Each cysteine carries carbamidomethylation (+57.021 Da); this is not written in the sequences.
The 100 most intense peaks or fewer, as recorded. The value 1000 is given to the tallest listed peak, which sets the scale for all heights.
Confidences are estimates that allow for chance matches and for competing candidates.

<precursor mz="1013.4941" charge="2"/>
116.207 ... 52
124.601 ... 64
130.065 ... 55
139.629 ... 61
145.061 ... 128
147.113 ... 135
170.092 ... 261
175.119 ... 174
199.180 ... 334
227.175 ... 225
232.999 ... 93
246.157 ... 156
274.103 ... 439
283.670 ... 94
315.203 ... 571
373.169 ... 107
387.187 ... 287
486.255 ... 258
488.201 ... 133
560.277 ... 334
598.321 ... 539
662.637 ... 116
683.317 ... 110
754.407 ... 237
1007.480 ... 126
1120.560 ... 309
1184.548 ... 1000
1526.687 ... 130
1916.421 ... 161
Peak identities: 147.113 y1+, 315.203 y3+, 598.321 y6+, 754.407 y8+, 1184.548 y12+, 227.175 b2+, 1120.560 y12-CH4SO+, 199.180 a2+, 145.061 SG internal, 274.103 SGE internal, 373.169 SGEV internal, 387.187 LSGE internal
Likeliest peptide: ILSGEVDQPDAM[Oxidation]GVGPEPAK
Reliability: 90%
Calculated monoisotopic mass: 2024.9725 Da; Mass error: +0.6 ppm; Bond coverage: 6 of 19; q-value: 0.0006; Protein: Ferredoxin-2 (petF2, P08451); Organism: Synechococcus sp.; Order not fixed by the main ion series: S3-Q8, P9-M12, G13-V14, G15-E17, P18-A19

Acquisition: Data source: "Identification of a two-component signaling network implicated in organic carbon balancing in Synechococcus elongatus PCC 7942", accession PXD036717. Taxon: Synechococcus elongatus PCC 7942 = FACHB-805. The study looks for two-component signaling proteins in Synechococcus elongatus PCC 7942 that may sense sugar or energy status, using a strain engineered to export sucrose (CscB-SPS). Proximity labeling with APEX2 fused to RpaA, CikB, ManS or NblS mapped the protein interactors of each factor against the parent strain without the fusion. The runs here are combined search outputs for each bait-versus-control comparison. APEX2 proximity labeling with biotin phenol and H2O2, streptavidin enrichment, SDS-PAGE, in-gel trypsin digestion; nanoLC C18 with Easy-nLC 1000, Q Exactive, top-15 DDA with HCD. Sample conditions: strain: PCC 7942; material: cells; genotype: sucrose export strain (CscB-SPS); extract: streptavidin-enriched biotinylated proteins; comparison: RpaA-APEX2 bait versus parent strain without fusion. The enzyme used for digestion was trypsin. Data were collected on Q Exactive. The peak lists were processed by MaxQuant, which moves fragments of known charge to their 1+ m/z.